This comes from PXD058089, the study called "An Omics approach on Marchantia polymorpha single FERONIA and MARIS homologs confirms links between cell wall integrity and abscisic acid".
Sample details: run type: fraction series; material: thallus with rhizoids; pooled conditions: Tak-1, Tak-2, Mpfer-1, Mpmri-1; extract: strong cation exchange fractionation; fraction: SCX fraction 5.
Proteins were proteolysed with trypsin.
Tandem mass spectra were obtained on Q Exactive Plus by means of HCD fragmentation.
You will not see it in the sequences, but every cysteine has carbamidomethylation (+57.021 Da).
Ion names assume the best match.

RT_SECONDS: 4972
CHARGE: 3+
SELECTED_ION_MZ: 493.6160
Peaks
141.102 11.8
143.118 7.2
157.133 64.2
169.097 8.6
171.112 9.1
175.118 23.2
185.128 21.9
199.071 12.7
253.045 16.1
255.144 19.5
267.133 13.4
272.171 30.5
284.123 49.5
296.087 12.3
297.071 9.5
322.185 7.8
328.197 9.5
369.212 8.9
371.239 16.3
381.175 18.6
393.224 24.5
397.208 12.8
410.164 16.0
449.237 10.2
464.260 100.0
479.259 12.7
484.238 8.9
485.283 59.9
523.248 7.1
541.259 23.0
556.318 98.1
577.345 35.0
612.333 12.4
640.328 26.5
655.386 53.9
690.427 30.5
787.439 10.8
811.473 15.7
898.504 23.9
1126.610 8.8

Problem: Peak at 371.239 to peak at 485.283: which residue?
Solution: A difference of 114.044 is observed; it matches asparagine (N), residue mass 114.043.

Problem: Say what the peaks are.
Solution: 175.118 y1 +R | 272.171 y2 +P | 371.239 y3 +V | 485.283 y4 +N | 556.318 y5 +A | 655.386 y6 +V | 328.197 y6++ | 811.473 y8 +GV | 898.504 y9 +S | 1126.610 y11 +DL | 185.128 b2 +AL | 255.144 y2-NH3 | 157.133 a2 | 141.102 internal PA-CO | 143.118 internal VA-CO | 169.097 internal PA | 171.112 internal VA | 284.123 internal PAD | 397.208 internal LPAD | 484.238 internal PADLS | 541.259 internal PADLSG

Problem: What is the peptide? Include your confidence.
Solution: ALPADLSGVVANVPR
Confidence: 99%
Lower-ranked matches: none in contention

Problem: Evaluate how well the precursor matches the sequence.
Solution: Calculation gives m/z 493.6157, hence an error of +0.6 ppm.